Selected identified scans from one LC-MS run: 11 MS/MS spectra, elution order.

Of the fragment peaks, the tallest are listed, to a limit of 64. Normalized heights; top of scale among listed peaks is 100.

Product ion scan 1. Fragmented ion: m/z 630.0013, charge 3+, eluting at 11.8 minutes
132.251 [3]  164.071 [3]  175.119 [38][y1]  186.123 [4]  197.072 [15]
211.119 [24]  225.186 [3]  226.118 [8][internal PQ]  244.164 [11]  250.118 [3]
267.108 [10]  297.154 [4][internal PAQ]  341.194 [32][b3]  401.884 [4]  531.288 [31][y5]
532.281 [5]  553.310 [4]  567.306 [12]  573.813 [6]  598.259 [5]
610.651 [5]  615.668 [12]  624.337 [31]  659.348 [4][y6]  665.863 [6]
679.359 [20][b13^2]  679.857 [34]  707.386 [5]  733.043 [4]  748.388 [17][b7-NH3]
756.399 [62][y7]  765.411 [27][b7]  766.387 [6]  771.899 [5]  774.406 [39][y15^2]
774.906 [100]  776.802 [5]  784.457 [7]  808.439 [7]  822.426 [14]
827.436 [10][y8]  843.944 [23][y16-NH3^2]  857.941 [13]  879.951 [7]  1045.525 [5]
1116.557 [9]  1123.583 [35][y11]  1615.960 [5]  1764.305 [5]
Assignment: [Acetyl]-AARPGNRPAQAPQPSTAR 0.90
Mods: acetylation on the N-terminus | Explained intensity: 47% | Backbone bonds with an ion: 7 of 17 | Observed mass: 1886.982 Da

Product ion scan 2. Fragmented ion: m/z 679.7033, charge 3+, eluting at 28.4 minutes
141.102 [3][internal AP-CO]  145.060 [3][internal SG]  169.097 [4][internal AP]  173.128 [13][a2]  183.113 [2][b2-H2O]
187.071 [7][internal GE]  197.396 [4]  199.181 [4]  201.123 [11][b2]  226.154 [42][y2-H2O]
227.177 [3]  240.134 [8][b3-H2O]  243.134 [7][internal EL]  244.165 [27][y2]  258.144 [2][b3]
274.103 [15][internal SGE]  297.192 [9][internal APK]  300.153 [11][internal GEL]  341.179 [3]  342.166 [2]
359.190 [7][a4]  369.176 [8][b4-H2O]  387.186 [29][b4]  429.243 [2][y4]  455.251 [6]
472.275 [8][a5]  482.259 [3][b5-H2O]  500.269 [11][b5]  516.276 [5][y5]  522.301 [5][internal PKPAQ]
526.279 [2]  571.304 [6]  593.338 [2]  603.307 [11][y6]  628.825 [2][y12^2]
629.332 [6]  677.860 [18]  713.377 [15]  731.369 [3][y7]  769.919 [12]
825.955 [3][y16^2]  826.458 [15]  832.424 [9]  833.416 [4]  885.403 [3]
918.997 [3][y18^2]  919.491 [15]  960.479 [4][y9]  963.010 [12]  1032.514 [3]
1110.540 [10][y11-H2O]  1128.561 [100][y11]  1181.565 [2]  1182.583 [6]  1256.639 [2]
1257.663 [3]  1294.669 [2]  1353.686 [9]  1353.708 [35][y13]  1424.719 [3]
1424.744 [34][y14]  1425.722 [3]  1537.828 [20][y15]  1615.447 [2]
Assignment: LSGELIAPKPAQTQSSGQPK 0.99
Mods: none | Explained intensity: 73% | Backbone bonds with an ion: 14 of 19 | Observed mass: 2036.088 Da

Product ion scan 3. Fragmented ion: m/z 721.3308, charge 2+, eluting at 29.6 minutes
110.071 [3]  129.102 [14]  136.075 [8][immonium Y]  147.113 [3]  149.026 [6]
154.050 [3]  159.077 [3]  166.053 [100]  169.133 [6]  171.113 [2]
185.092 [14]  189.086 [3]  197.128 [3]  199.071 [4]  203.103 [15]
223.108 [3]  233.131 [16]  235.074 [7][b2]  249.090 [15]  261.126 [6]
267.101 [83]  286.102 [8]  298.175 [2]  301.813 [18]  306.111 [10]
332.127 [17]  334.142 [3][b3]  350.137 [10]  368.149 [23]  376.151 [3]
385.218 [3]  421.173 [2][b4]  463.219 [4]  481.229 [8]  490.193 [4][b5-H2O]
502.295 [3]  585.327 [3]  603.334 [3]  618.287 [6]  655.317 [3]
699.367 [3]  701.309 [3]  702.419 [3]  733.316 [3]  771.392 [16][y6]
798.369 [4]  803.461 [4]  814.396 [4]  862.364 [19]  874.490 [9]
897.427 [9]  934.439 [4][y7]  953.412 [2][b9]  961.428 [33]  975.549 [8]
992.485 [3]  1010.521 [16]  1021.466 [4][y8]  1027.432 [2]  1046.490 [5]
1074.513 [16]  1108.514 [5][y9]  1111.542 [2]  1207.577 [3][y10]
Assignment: SM[Oxidation]VSSYPGQQWR 0.90
Mods: oxidation on M2 | Explained intensity: 9% | Backbone bonds with an ion: 6 of 11 | Observed mass: 1440.647 Da
Probably mixed in: DTSYTATVTVQQK (2+, m/z 721.36): y1 at 147.11, y4 at 502.30, y7 at 803.46, y8 at 874.49, y9 at 975.55

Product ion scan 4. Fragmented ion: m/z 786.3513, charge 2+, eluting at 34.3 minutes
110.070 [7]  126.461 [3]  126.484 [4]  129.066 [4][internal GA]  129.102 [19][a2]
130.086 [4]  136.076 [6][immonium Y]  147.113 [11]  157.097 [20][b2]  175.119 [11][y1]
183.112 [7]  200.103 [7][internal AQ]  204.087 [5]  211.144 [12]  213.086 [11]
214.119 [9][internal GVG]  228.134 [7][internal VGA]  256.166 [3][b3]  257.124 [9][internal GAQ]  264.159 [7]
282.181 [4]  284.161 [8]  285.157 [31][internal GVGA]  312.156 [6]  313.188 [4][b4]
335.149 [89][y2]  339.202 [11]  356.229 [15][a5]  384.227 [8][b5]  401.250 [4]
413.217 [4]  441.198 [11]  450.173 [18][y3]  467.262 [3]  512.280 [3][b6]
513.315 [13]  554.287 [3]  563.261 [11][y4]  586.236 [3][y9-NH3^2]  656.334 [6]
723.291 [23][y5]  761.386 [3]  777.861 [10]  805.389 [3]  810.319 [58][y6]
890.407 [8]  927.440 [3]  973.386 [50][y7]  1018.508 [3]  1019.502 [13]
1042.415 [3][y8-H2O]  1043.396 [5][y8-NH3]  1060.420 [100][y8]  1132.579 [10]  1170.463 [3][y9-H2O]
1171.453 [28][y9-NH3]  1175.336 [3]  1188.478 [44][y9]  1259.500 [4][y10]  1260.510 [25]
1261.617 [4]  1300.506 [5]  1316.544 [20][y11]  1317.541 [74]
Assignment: VGVGAQSYSC[Carbamidomethyl]LDC[Carbamidomethyl]R 0.99
Mods: carbamidomethylation on C10 and carbamidomethylation on C13 | Explained intensity: 67% | Backbone bonds with an ion: 12 of 13 | Observed mass: 1570.688 Da

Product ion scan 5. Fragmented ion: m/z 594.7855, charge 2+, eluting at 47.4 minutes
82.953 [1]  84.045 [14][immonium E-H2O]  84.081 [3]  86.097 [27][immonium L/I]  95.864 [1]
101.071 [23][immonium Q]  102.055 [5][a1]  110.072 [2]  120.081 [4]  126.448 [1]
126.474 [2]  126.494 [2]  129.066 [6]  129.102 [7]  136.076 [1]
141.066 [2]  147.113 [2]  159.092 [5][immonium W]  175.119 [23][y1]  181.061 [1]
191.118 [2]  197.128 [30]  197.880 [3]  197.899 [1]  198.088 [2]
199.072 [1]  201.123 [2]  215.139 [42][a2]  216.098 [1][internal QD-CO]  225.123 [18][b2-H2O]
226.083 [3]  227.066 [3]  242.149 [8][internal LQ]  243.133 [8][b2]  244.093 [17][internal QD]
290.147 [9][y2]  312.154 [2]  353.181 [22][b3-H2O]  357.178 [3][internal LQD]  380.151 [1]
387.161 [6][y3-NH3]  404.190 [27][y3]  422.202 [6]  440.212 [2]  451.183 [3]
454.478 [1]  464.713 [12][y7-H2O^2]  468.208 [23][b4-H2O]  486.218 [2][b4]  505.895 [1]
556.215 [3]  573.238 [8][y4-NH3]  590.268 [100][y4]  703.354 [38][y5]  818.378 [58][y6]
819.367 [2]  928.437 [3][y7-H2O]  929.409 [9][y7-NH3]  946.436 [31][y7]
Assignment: ELQDIWNDR 0.99
Mods: none | Explained intensity: 84% | Backbone bonds with an ion: 7 of 8 | Observed mass: 1187.556 Da

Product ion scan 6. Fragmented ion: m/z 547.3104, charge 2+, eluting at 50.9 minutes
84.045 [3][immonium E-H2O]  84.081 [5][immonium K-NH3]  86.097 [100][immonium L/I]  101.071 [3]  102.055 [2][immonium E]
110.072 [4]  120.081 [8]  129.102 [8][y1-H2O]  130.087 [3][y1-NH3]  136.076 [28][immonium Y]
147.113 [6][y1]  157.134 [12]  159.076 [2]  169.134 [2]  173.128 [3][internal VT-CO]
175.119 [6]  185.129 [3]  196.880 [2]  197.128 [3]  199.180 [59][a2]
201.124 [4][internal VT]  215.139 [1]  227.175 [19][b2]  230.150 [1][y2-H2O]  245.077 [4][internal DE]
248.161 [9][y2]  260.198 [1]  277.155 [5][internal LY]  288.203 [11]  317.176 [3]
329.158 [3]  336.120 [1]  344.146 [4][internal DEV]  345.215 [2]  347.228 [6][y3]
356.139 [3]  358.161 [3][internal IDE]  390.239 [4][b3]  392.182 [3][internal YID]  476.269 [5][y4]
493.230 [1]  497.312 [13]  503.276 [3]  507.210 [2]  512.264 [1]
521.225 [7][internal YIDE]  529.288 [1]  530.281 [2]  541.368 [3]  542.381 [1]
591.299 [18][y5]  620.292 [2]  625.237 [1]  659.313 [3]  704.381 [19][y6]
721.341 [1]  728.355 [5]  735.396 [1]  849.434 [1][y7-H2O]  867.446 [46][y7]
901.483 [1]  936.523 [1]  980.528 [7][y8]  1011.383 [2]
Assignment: LLYIDEVTK 0.99
Mods: none | Explained intensity: 77% | Backbone bonds with an ion: 8 of 8 | Observed mass: 1092.606 Da

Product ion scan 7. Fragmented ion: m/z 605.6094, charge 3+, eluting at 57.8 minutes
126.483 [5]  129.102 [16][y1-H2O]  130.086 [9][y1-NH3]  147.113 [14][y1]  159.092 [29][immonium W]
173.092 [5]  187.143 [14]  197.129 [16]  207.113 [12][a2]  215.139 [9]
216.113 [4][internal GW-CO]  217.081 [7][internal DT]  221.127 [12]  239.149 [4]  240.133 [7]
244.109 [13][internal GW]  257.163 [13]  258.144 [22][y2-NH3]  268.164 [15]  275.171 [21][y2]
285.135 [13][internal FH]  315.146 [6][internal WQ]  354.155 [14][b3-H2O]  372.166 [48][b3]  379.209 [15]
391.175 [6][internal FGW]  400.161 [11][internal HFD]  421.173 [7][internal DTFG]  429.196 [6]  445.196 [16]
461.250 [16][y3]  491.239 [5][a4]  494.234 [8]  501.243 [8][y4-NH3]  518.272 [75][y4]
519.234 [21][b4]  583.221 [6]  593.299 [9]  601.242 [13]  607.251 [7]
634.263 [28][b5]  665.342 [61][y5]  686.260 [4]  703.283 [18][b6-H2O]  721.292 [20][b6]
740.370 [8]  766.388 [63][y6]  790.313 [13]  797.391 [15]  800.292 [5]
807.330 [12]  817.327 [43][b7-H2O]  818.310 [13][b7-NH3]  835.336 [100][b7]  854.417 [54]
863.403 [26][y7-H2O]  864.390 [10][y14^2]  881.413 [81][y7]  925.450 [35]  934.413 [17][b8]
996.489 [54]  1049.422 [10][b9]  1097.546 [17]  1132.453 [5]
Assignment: SFHFDSNVDTFGWQK 0.99
Mods: none | Explained intensity: 68% | Backbone bonds with an ion: 13 of 14 | Observed mass: 1813.806 Da
Probably mixed in: ITAAGGFVDFGR (2+, m/z 605.81): b2 at 215.14, y3 at 379.21, y4 at 494.23, y6 at 740.37, y7 at 797.39, y8 at 854.42, y9 at 925.45, y10 at 996.49

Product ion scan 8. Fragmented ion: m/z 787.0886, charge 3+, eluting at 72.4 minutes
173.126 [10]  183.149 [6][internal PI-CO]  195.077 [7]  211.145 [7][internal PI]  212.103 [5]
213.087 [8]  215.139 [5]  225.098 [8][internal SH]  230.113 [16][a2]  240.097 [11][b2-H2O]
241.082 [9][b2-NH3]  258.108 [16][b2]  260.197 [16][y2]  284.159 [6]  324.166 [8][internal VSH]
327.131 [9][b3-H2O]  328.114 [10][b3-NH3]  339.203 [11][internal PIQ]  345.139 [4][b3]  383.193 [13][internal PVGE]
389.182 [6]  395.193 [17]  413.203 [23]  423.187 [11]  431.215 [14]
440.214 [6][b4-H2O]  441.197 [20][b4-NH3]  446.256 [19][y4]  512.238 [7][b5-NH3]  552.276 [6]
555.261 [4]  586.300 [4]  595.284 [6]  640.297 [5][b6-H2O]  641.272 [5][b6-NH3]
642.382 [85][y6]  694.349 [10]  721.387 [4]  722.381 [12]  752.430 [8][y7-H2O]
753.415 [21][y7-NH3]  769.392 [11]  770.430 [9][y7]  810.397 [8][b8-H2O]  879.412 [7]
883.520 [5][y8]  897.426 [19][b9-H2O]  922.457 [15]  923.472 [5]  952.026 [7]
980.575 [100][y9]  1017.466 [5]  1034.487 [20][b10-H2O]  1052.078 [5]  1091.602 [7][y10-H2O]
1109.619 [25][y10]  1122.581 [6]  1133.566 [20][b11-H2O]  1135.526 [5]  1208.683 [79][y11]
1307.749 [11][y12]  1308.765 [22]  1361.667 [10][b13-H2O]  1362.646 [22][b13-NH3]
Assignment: QESIAEAVSHVVEPIQPVGELK 0.99
Mods: none | Explained intensity: 73% | Backbone bonds with an ion: 11 of 21 | Observed mass: 2358.244 Da

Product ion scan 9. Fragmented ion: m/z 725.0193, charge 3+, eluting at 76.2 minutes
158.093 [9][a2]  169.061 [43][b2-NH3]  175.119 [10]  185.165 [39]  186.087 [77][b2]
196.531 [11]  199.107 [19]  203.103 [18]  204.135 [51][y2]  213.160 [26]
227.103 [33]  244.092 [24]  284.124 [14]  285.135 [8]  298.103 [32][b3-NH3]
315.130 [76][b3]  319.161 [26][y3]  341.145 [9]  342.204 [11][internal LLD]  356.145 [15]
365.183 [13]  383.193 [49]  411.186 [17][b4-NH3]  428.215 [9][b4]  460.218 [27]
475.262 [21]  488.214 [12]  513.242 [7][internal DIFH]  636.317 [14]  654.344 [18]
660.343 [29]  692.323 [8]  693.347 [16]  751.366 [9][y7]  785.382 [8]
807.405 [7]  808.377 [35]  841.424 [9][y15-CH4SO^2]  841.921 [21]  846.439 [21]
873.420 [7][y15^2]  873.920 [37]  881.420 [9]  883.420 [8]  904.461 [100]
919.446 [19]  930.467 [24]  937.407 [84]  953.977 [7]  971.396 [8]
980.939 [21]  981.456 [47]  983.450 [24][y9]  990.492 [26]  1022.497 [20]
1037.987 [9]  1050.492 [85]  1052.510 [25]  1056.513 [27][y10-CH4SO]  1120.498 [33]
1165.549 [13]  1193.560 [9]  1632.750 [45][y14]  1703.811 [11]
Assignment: ANELLDIFHHTMTM[Oxidation]ALDGK 0.95
Mods: oxidation on M14 | Explained intensity: 30% | Backbone bonds with an ion: 8 of 18 | Observed mass: 2172.036 Da

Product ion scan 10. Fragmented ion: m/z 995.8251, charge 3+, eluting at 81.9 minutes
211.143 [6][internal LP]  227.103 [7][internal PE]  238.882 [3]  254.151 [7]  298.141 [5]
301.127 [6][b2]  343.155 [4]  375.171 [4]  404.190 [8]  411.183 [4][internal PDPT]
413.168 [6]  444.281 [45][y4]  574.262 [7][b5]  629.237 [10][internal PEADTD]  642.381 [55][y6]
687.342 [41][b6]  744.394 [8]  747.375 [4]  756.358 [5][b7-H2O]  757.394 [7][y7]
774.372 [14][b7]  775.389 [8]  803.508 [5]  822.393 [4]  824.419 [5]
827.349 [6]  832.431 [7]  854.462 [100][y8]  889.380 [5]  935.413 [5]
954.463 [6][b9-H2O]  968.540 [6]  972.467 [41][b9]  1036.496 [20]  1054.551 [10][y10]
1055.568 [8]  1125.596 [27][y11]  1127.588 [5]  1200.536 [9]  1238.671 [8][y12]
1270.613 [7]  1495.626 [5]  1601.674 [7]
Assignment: HYSSVLSPTPEADTDFIASLPDPTPLSK 0.90
Mods: none | Explained intensity: 71% | Backbone bonds with an ion: 12 of 27 | Observed mass: 2984.453 Da

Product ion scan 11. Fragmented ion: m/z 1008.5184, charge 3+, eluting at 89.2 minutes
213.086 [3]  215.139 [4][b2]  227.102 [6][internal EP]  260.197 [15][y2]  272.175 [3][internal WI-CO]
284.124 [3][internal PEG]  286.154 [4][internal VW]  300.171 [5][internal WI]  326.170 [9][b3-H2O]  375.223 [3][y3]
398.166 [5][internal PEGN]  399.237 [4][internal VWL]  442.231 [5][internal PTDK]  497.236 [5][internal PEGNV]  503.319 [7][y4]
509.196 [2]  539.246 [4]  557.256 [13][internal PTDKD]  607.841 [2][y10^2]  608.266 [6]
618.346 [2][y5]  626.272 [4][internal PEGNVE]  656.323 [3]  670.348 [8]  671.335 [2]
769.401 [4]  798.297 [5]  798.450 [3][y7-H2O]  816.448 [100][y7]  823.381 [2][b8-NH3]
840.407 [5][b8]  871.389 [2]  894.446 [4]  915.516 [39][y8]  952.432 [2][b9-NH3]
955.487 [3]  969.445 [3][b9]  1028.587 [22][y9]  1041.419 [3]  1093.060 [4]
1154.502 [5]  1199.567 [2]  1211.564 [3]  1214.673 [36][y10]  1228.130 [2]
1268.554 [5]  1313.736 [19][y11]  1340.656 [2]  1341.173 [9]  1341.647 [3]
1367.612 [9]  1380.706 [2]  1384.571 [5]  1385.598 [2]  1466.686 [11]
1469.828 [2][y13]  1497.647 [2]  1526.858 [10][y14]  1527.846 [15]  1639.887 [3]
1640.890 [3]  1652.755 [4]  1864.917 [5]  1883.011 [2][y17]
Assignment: LTEPEGNVEGDGWIGGVVWLVPTDKDIK 0.99
Mods: none | Explained intensity: 71% | Backbone bonds with an ion: 15 of 27 | Observed mass: 3022.533 Da

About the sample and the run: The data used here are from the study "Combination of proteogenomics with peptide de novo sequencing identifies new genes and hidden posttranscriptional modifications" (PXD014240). Organism(s): Sordaria macrospora. Sample details: strain: R19027 (wild type); genotype: wild type; genome: PRJNA391581; material: mycelium; time: 7 days; medium: BMM liquid medium; method: trypsin digestion, pH 8. Cleavage enzyme: trypsin.